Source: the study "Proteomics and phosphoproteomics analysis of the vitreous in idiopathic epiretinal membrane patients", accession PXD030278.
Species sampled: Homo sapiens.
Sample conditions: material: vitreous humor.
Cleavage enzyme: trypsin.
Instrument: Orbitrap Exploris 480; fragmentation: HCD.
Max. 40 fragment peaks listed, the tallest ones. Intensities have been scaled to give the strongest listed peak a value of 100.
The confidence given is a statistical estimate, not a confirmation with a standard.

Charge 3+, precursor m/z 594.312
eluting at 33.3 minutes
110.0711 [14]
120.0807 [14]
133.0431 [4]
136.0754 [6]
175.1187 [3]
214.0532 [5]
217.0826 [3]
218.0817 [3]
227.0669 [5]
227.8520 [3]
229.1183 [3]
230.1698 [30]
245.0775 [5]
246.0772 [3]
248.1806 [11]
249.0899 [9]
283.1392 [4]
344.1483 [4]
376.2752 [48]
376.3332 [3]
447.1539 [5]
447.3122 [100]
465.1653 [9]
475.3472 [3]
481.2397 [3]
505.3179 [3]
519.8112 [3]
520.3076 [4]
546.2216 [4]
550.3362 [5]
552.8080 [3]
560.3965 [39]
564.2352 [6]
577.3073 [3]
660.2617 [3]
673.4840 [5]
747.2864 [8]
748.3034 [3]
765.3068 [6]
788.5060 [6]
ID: TM[+15.9949]SEVGGSVEDLIAK[+229.1629]
Reliability: 99%
Calculated monoisotopic mass: 1779.9127 Da | Bond coverage: 9 of 14 | Protein: Cathepsin D (CTSD, P07339) | Species: Homo sapiens | Measured neutral mass: 1779.914 Da
Annotated peaks: [(217.08, "SE internal"), (227.07, "ED-H2O internal"), (229.12, "EV internal"), (230.17, "intact tag"), (245.08, "ED internal"), (249.09, "b2"), (376.28, "y1"), (447.15, "b4-H2O"), (447.31, "y2"), (465.17, "b4"), (546.22, "b5-H2O"), (560.40, "y3"), (564.24, "b5"), (660.26, "b7-H2O"), (673.48, "y4"), (765.31, "b8"), (788.51, "y5")]